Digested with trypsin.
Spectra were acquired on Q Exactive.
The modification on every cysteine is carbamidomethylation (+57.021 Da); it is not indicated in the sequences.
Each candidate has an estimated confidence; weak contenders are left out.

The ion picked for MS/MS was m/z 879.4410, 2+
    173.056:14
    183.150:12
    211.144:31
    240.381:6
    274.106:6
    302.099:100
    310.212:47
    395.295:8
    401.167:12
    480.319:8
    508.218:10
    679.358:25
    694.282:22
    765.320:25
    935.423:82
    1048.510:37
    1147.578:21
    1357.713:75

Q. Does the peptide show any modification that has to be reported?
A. None to report.

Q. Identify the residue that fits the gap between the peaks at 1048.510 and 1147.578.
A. Here the gap is 99.068, a match for valine (V) with its residue mass of 99.068.

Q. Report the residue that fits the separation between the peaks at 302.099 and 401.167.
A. gap=99.068; residue=valine (V); residue mass=99.068

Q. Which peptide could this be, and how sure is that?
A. DGEVPIVIGLAADSGCGK, probability 99%

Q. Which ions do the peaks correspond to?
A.
173.056 b2
183.150 internal-PI-CO
211.144 internal-PI
274.106 a3
302.099 b3
310.212 internal-VPI
401.167 b4
480.319 internal-PIVIG
508.218 y5
679.358 y14(2+)
694.282 y7
765.320 y8
935.423 y10
1048.510 y11
1147.578 y12
1357.713 y14

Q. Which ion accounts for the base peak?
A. m/z 302.099 is due to b3, that is, the first 3 residues (DGE), charge 1+.